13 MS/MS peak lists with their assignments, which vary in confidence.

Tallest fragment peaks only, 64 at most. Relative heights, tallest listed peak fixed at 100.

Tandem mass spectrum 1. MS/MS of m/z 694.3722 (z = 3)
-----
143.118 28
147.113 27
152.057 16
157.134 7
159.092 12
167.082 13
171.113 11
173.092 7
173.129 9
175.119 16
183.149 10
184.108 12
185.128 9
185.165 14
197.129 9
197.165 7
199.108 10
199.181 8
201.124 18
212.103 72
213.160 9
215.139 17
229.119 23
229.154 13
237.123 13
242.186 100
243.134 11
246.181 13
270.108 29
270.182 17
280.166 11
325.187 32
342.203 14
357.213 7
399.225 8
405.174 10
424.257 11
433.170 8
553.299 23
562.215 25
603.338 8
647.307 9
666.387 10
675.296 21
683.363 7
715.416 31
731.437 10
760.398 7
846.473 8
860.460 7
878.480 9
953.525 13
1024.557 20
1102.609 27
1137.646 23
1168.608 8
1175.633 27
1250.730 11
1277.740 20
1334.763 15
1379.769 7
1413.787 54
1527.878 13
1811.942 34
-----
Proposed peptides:
- [Carbamidomethyl]-VLPGDYEILATHPTWALK (70%)
- something unlisted (30%)
Measured neutral mass: 2080.095 Da
Annotated peaks: 147.113 y1, 159.092 imm W, 242.186 a2, 270.108 internal PGD, 270.182 b2, 424.257 b4, 433.170 internal PGDY, 562.215 internal PGDYE, 675.296 internal PGDYEI, 715.416 y6, 953.525 y8, 1024.557 y9, 1137.646 y10, 1250.730 y11, 1379.769 y12, 1811.942 y16

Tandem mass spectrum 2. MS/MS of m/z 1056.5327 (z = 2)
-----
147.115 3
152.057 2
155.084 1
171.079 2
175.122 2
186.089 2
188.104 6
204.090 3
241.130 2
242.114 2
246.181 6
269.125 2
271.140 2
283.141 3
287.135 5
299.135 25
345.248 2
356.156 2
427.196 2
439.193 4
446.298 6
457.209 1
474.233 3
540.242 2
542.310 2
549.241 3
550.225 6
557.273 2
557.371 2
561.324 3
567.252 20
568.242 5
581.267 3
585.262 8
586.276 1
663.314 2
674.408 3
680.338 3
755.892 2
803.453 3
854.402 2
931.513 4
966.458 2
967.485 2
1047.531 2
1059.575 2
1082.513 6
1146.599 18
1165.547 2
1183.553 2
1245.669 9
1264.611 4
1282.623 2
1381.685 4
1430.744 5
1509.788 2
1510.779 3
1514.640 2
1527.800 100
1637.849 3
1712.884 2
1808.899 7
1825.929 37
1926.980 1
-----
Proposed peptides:
- GAGTP[Oxidation]GQPGQVSQQELDTVVK (90%)
Calculated monoisotopic mass: 2111.0495 Da
Source protein: Protein ERGIC-53 (Lman1, Q9D0F3)
Residues: 382-402
Measured neutral mass: 2111.051 Da
Residues whose order the peaks leave open: G1-G3, G9-Q10
Annotated peaks: 147.115 y1, 186.089 b3, 246.181 y2, 269.125 b4-H2O, 283.141 internal GQP, 287.135 b4, 299.135 internal P[Oxidation]GQ, 345.248 y3, 439.193 b6-H2O, 446.298 y4, 457.209 b6, 561.324 y5, 567.252 b7-H2O, 568.242 b7-NH3, 581.267 internal P[Oxidation]GQPGQ, 585.262 b7, 674.408 y6, 755.892 y14-NH3++, 803.453 y7, 931.513 y8, 966.458 b11, 1047.531 parent-H2O++, 1059.575 y9, 1146.599 y10, 1245.669 y11, 1430.744 y13, 1509.788 y14-H2O, 1510.779 y14-NH3, 1527.800 y14, 1637.849 y15-H2O, 1712.884 y16, 1808.899 y17-NH3, 1825.929 y17, 1926.980 y18

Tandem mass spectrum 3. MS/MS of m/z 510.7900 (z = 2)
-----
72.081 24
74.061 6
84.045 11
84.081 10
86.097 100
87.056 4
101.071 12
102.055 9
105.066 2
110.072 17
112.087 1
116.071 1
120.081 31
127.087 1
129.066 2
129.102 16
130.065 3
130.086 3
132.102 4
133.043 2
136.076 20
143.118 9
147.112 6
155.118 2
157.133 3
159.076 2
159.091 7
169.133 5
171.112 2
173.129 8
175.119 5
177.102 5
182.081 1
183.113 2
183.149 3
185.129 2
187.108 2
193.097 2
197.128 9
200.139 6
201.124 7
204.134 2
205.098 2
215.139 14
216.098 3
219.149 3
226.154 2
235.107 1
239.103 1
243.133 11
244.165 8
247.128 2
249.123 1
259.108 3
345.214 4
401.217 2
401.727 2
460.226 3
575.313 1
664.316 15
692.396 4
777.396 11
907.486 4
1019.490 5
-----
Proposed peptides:
- LSQSLFTPK (85%)
- something unlisted (15%)
Calculated monoisotopic mass: 1019.5651 Da
Source protein: Dolichyl-diphosphooligosaccharide--protein glycosyltransferase subunit 2 (Rpn2, Q9DBG6)
Residues: 515-523
Measured neutral mass: 1019.565 Da
Residues whose order the peaks leave open: S4-F6
Annotated peaks: 74.061 imm T, 84.045 imm Q-NH3, 84.081 imm K-NH3, 86.097 imm L/I, 101.071 imm Q, 120.081 imm F, 129.102 y1-H2O, 130.086 y1-NH3, 147.112 y1, 173.129 a2, 183.113 b2-H2O, 201.124 b2, 226.154 y2-H2O, 244.165 y2, 345.214 y3, 401.727 y7-H2O++, 692.396 y6, 907.486 y8

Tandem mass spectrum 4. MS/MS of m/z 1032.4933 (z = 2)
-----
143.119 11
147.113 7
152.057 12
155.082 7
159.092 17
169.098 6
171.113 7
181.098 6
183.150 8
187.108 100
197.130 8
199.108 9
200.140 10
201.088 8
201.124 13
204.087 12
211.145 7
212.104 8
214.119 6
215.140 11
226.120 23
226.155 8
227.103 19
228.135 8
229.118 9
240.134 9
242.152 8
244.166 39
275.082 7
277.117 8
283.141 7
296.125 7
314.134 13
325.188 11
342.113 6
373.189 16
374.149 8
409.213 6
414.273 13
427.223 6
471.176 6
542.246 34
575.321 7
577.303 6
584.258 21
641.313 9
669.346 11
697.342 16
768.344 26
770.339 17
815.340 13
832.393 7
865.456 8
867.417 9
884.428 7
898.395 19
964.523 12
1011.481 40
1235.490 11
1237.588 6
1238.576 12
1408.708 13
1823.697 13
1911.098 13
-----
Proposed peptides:
- IPEDEIWQPEPESLDVPA (90%)
Calculated monoisotopic mass: 2062.9735 Da
Source protein: Amine oxidase [flavin-containing] B (Maob, Q8BW75)
Residues: 457-474
Measured neutral mass: 2062.972 Da
Residues whose order the peaks leave open: I1-P2, E3-E5, W7-Q8, P9-E10, P11-V16, P17-A18
Annotated peaks: 159.092 imm W, 169.098 y2-H2O, 183.150 a2, 187.108 y2, 211.145 b2, 296.125 internal PES-H2O, 314.134 internal PES, 427.223 internal PESL, 471.176 internal PEDE, 542.246 internal PESLD, 584.258 b5, 641.313 internal PESLDV, 669.346 a6, 697.342 b6, 770.339 internal PEDEIW, 1011.481 b8, 1237.588 b10

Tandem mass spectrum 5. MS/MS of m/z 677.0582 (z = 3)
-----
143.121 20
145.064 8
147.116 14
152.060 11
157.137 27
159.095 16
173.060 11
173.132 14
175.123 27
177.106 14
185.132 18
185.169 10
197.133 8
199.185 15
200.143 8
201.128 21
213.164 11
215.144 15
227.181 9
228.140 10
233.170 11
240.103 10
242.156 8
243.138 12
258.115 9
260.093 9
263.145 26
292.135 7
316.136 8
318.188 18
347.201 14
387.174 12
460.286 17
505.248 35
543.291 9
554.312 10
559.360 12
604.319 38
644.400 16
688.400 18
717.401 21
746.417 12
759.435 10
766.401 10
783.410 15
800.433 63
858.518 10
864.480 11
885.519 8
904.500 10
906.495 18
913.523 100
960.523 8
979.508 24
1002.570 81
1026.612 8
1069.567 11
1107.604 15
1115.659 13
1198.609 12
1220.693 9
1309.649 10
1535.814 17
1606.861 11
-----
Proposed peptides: no confident match
Measured neutral mass: 2028.153 Da

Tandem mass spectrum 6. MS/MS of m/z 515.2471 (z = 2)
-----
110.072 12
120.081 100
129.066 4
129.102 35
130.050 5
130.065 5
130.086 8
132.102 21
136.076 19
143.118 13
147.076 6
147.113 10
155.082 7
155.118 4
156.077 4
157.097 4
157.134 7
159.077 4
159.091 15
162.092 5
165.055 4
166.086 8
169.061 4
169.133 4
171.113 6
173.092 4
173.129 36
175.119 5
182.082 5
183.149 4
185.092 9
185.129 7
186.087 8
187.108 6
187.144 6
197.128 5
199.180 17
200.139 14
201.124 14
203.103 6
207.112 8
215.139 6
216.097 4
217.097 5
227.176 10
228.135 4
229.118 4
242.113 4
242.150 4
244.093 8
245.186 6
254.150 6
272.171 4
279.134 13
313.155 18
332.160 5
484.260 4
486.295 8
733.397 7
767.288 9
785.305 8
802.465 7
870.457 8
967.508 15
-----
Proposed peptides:
- GQNEDPGSLL (70%)
- something unlisted (30%)
Measured neutral mass: 1028.480 Da
Annotated peaks: 132.102 y1, 169.061 b2-NH3, 186.087 b2, 227.176 y2-H2O, 245.186 y2, 486.295 y5, 767.288 b8-H2O, 785.305 b8

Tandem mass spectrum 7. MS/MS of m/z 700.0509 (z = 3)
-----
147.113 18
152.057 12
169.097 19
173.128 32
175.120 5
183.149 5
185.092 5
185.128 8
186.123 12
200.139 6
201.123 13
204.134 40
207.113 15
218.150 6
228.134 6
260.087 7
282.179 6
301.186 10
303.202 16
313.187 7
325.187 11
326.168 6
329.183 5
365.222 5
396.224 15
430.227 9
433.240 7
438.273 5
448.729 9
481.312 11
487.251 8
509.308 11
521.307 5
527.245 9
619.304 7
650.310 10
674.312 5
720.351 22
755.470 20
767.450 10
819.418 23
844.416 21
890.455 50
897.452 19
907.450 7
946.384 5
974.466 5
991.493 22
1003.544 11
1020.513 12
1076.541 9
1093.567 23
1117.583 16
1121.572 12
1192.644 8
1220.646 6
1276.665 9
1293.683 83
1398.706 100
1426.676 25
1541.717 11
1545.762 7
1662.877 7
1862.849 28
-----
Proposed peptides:
- [Carbamidomethyl]-KTMQALEFHTVPVEVLAK (30%)
- K[Carbamidomethyl]TMQALEFHTVPVEVLAK (10%)
- something unlisted (60%)
Measured neutral mass: 2097.131 Da
Annotated peaks, assuming the first: 147.113 y1, 186.123 b1, 200.139 y2-H2O, 201.123 y2-NH3, 218.150 y2, 755.470 y7

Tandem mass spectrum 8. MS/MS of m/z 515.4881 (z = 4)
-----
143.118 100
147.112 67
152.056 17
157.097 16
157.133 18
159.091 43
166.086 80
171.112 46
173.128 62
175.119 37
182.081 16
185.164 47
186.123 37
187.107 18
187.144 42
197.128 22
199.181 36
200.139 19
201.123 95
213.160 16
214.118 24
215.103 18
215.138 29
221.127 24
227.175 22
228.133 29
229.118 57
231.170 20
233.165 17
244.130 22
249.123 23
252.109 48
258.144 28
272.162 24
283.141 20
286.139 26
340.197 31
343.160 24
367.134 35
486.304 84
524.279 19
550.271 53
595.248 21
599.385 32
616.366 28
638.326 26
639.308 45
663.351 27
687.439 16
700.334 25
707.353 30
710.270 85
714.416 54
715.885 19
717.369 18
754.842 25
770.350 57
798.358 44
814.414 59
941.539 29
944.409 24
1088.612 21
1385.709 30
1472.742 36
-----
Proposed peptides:
- HNDLDDVGKDVYHHTFF (70%)
- something unlisted (30%)
Measured neutral mass: 2057.923 Da
Annotated peaks: 166.086 y1, 252.109 b2, 367.134 b3, 595.248 b5, 710.270 b6, 754.842 b13++

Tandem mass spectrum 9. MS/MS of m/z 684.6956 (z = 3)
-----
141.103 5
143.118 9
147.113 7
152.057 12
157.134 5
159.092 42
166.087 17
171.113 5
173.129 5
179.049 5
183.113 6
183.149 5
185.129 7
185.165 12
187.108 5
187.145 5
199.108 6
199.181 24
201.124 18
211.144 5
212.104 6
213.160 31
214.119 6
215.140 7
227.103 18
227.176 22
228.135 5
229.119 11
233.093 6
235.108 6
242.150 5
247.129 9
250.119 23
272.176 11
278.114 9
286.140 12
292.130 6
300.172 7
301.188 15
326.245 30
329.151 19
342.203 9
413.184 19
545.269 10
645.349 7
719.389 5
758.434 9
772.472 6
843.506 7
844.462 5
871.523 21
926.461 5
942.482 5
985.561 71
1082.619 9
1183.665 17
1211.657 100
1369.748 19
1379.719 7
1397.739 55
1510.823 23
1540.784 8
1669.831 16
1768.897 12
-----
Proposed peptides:
- AVVHTHLLNPEWLVNYF (99%)
Calculated monoisotopic mass: 2051.0629 Da
Measured neutral mass: 2051.065 Da
Residues whose order the peaks leave open: A1-V2, V3-H6, V14-N15
Annotated peaks: 143.118 a2, 159.092 imm W, 166.087 y1, 171.113 b2, 185.165 internal LV-CO, 199.108 internal PE-CO, 199.181 internal LL-CO, 212.104 internal NP, 213.160 internal LV, 214.119 internal VN, 227.103 internal PE, 227.176 internal LL, 228.135 internal LN, 250.119 internal NY-CO, 272.176 internal WL-CO, 278.114 internal NY, 300.172 internal WL, 329.151 y2, 413.184 internal PEW, 645.349 b6, 758.434 b7, 871.523 b8, 985.561 b9, 1082.619 b10, 1183.665 a11, 1211.657 b11, 1369.748 a12, 1379.719 b12-H2O, 1397.739 b12, 1510.823 b13

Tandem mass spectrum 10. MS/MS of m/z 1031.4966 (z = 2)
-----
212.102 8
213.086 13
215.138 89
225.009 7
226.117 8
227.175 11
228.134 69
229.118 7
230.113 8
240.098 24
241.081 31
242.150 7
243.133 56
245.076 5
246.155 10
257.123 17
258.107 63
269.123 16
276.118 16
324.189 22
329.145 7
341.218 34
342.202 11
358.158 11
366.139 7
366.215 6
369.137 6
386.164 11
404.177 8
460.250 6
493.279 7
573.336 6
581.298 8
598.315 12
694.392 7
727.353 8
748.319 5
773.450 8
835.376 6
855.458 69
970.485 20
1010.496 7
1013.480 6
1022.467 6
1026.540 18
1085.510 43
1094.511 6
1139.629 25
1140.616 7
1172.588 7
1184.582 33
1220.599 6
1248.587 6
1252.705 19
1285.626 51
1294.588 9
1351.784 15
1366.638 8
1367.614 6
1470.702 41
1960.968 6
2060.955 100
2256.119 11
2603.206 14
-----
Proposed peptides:
- VNDSNC[Carbamidomethyl]DQELLSLLVDAR via the M+1 peak (35%)
- VNDSN[Deamidated]C[Carbamidomethyl]DQELLSLLVDAR (10%)
- something unlisted (55%)
Measured neutral mass: 2060.979 Da (M+1 peak)
Annotated peaks, assuming the first: 246.155 y2, 329.145 b3, 460.250 y4, 573.336 y5, 773.450 y7

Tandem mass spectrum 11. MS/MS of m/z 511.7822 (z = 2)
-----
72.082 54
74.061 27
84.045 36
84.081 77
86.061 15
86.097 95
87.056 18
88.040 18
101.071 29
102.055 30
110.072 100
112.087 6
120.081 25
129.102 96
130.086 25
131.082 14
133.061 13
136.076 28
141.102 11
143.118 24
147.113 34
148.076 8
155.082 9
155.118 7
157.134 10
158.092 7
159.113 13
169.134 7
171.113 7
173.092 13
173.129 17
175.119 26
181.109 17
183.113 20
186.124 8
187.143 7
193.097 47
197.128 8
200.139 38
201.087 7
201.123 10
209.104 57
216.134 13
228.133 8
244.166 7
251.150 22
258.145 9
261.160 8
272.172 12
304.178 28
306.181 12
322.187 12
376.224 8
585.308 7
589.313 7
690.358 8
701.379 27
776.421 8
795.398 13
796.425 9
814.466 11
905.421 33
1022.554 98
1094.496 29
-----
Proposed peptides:
- HALPVETQK (90%)
Calculated monoisotopic mass: 1021.5556 Da
Source protein: Palmitoyl-protein thioesterase ABHD10, mitochondrial (Abhd10, Q6PE15)
Residues: 178-186
Measured neutral mass: 1021.550 Da
Residues whose order the peaks leave open: H1-A2, P4-Q8
Annotated peaks: 72.082 imm V, 74.061 imm T, 84.045 imm E-H2O, 84.081 imm K-NH3, 86.097 imm L/I, 101.071 imm Q, 102.055 imm E, 110.072 imm H, 129.102 y1-H2O, 130.086 y1-NH3, 147.113 y1, 181.109 a2, 209.104 b2, 258.145 y2-NH3, 304.178 b3-H2O, 322.187 b3, 701.379 y6, 814.466 y7

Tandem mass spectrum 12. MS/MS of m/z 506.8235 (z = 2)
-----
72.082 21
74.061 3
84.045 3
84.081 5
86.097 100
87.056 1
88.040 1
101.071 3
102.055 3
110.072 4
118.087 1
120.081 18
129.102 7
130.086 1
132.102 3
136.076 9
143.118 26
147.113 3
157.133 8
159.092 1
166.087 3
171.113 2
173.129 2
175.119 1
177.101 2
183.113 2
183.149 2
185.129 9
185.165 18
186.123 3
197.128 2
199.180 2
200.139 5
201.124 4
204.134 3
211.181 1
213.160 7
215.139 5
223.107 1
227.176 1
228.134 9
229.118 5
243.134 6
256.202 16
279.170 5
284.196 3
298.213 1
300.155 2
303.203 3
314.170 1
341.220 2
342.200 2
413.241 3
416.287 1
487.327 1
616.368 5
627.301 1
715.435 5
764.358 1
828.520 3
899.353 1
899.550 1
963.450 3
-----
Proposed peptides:
- ALEVLVAKGL (45%)
- IAIAAEIALK (10%)
- something unlisted (45%)
Measured neutral mass: 1011.632 Da
Annotated peaks, assuming the first: 72.082 imm V, 84.045 imm E-H2O, 84.081 imm K-NH3, 86.097 imm L/I, 102.055 imm E, 132.102 y1, 157.133 a2, 171.113 y2-H2O, 185.129 b2, 284.196 internal LVA, 314.170 b3, 413.241 b4, 487.327 y5, 828.520 y8

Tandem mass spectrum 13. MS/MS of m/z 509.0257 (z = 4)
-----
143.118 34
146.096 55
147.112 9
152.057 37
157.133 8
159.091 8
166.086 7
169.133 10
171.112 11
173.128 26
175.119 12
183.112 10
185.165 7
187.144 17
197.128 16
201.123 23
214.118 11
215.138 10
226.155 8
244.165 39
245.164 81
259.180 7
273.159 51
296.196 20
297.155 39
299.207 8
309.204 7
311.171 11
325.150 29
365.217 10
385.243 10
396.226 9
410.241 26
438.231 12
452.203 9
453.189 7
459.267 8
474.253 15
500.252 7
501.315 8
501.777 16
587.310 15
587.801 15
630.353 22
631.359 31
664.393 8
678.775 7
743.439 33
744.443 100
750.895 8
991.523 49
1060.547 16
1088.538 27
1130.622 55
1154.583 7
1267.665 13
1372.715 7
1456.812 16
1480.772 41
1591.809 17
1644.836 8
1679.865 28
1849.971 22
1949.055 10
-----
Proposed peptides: no confident match
Measured neutral mass: 2032.074 Da

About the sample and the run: The biological source of the sample is Mus musculus. Protein cleavage by trypsin. Run on timsTOF. Fragment peaks have been charge-reduced to 1+ wherever their charge could be determined.